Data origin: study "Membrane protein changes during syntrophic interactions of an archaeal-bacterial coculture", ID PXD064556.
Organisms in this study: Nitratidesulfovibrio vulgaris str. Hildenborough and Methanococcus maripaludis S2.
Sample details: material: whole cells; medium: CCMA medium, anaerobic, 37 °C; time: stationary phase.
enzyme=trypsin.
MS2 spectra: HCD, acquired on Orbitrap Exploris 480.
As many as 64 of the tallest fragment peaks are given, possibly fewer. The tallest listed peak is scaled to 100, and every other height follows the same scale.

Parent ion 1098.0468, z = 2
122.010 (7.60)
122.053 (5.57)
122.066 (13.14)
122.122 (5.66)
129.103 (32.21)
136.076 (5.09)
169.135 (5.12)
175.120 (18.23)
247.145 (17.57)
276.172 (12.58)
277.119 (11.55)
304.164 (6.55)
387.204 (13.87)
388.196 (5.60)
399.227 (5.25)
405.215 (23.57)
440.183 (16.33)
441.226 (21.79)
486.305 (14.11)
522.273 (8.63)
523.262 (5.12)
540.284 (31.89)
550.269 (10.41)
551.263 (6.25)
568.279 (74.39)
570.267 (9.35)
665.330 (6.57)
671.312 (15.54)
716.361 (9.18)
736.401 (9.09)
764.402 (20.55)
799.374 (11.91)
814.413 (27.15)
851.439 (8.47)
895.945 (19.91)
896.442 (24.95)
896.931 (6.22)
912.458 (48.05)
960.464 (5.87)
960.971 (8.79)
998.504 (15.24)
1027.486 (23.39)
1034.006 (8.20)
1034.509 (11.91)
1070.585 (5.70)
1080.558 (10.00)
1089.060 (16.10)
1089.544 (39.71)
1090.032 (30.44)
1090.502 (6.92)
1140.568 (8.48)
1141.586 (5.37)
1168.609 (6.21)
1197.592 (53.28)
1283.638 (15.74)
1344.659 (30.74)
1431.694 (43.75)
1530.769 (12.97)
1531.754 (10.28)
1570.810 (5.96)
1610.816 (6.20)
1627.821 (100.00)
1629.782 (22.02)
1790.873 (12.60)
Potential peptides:
1. KFEYPVSFGLDLQTEHER, probability 99%
Formula: C100H147N25O31
Theoretical neutral mass: 2194.0695 Da
Share of listed intensity explained: 76%
Bonds covered: 17 of 17
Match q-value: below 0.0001
Protein match: Asparagine--tRNA ligase (asnS, Q72G53)
Position in protein: 321-338
Taxon: Nitratidesulfovibrio vulgaris
Neutral mass: 2194.079 Da
Order taken from the database: none
Peak labels:
122.010 (7.60) "none"
122.053 (5.57) "none"
122.066 (13.14) "none"
122.122 (5.66) "none"
129.103 (32.21) "none"
136.076 (5.09) "Imm-Y"
169.135 (5.12) "none"
175.120 (18.23) "y1"
247.145 (17.57) "none"
276.172 (12.58) "b2"
277.119 (11.55) "int FE"
304.164 (6.55) "y2"
387.204 (13.87) "b3-H2O"
388.196 (5.60) "none"
399.227 (5.25) "int GLDL"
405.215 (23.57) "b3"
440.183 (16.33) "int FEY"
441.226 (21.79) "y3"
486.305 (14.11) "none"
522.273 (8.63) "none"
523.262 (5.12) "none"
540.284 (31.89) "a4"
550.269 (10.41) "b4-H2O"
551.263 (6.25) "none"
568.279 (74.39) "b4"
570.267 (9.35) "y4"
665.330 (6.57) "b5"
671.312 (15.54) "y5"
716.361 (9.18) "none"
736.401 (9.09) "none"
764.402 (20.55) "b6"
799.374 (11.91) "y6"
814.413 (27.15) "y14++"
851.439 (8.47) "b7"
895.945 (19.91) "y15++"
896.442 (24.95) "y15++ 13C"
896.931 (6.22) "none"
912.458 (48.05) "y7"
960.464 (5.87) "y16++"
960.971 (8.79) "y16++ 13C"
998.504 (15.24) "b8"
1027.486 (23.39) "y8"
1034.006 (8.20) "y17++"
1034.509 (11.91) "y17++ 13C"
1070.585 (5.70) "none"
1080.558 (10.00) "none"
1089.060 (16.10) "none"
1089.544 (39.71) "prec-NH3++"
1090.032 (30.44) "none"
1090.502 (6.92) "none"
1140.568 (8.48) "y9"
1141.586 (5.37) "none"
1168.609 (6.21) "b10"
1197.592 (53.28) "y10"
1283.638 (15.74) "b11"
1344.659 (30.74) "y11"
1431.694 (43.75) "y12"
1530.769 (12.97) "y13"
1531.754 (10.28) "none"
1570.810 (5.96) "none"
1610.816 (6.20) "none"
1627.821 (100.00) "y14"
1629.782 (22.02) "none"
1790.873 (12.60) "y15"